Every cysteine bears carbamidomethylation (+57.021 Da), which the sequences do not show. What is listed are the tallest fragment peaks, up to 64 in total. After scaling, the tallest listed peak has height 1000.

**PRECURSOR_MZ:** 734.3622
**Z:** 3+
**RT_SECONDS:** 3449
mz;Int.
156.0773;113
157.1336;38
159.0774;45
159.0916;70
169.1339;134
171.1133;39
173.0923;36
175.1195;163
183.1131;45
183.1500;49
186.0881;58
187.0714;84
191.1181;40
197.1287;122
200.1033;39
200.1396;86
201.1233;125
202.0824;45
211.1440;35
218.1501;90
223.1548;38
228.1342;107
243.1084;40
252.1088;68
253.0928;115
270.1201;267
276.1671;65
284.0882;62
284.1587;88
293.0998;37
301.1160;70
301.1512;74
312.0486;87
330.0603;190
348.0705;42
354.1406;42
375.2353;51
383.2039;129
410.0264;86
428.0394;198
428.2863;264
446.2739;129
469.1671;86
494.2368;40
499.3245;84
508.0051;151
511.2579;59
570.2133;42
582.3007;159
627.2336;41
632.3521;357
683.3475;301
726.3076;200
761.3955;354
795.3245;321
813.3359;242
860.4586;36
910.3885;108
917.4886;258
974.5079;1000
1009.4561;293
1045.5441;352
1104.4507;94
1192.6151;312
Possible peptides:
1. SEHDTGVSPVFAGGVEWAVTR 99%
PTMs: none | Mass error: +4.5 ppm | Explained intensity: 62% | Cleavages seen: 18 of 20 | Measured neutral mass: 2200.065 Da
Fragment ions: int. TG at 159.0774, imm W at 159.0916, int. PV-CO at 169.1339, int. AV at 171.1133, y1 at 175.1195, int. VT-H2O at 183.1131, int. AGG at 186.0881, int. PV at 197.1287, int. VT at 201.1233, int. HD at 253.0928, y2 at 276.1671, int. VSP at 284.1587, b3 at 354.1406, y3 at 375.2353, y4 at 446.2739, b4 at 469.1671, b5 at 570.2133, b6 at 627.2336, y5 at 632.3521, b7 at 726.3076, y6 at 761.3955, b8-H2O at 795.3245, b8 at 813.3359, y7 at 860.4586, b9 at 910.3885, y8 at 917.4886, y9 at 974.5079, b10 at 1009.4561, y10 at 1045.5441, y11 at 1192.6151

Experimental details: Proteins were subjected to digestion with trypsin.